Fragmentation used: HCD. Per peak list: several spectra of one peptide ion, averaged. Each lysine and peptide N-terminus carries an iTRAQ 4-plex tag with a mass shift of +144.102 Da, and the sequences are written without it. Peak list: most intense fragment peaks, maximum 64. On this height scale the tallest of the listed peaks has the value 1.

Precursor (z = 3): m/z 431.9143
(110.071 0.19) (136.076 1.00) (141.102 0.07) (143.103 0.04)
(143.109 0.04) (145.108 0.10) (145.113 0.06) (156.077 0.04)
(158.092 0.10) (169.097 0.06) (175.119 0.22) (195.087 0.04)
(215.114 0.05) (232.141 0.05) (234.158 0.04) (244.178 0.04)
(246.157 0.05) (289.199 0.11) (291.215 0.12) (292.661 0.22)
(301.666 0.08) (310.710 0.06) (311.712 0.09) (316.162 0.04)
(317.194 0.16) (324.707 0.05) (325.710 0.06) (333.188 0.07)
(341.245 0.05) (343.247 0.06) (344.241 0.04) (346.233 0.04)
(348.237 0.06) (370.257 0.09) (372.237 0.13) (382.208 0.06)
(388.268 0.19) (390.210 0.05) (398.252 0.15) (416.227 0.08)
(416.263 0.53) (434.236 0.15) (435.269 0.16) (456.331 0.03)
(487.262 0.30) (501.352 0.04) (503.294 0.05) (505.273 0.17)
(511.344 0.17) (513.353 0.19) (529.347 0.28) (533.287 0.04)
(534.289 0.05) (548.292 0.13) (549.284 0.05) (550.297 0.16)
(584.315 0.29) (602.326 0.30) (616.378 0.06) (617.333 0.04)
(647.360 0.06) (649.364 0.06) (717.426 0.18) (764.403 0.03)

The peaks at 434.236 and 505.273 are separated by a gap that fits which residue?
They sit 71.037 apart, and that matches alanine (A) (residue mass 71.037).

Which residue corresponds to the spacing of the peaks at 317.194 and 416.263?
The difference is 99.069, which corresponds to valine (V), residue mass 99.068.

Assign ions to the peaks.
175.119 y1 +R, 232.141 y2 +G, 333.188 y3 +T, 434.236 y4 +T, 505.273 y5 +A, 602.326 y6 +P, 301.666 y6^2, 317.194 b2 +AT, 416.263 b3 +V, 529.347 b4 +L, 158.092 y1-NH3, 215.114 y2-NH3, 316.162 y3-NH3, 416.227 y4-H2O, 487.262 y5-H2O, 584.315 y6-H2O, 292.661 y6-H2O^2, 398.252 b3-H2O, 289.199 a2, 388.268 a3, 501.352 a4, 647.360 prec^2, 141.102 int. PA-CO, 169.097 int. PA, 136.076 Y immonium, 145.108 whole tag

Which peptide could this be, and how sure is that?
ATVLYPATTGR - 0.99

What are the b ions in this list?
b2, b3 and b4.

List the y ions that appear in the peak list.
y1, y2, y3, y4, y5 and y6.

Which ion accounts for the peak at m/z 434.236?
The peak at m/z 434.236 is assigned to y4, which represents the last 4 residues (TTGR), charge 1+.